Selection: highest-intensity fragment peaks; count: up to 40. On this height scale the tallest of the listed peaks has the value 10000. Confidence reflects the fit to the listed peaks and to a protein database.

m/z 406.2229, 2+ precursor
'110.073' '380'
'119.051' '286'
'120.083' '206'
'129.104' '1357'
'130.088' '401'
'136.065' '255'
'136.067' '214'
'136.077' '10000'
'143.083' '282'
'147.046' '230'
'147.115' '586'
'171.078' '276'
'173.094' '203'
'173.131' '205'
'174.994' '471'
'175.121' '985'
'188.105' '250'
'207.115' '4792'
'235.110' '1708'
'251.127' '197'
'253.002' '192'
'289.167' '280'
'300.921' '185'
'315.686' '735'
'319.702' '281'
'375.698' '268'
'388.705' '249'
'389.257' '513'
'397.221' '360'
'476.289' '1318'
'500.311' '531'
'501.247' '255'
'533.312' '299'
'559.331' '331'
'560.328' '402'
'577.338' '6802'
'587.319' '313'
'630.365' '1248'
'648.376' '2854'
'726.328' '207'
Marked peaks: 175.121 [y1 +R]; 389.257 [y3 +TL]; 476.289 [y4 +S]; 577.338 [y5 +T]; 648.376 [y6 +A]; 235.110 [b2 +YA]; 559.331 [y5-H2O]; 630.365 [y6-H2O]; 315.686 [y6-H2O++]; 207.115 [a2]; 397.221 [p-H2O++]; 173.094 [int(AT)]; 136.077 [immonium Y]
Candidate: YATSTLR
Confidence in the match: near certain, 99%
PTMs: none; Formula: C35H58N10O12; Mass error: +9.5 ppm; Matched intensity: 78%; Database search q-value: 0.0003

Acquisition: Experimental condition: material: bacterial cells; medium: meat simulation medium; time: exponential growth phase. Protease used: trypsin. Run on Q Exactive HF-X, fragmented with HCD.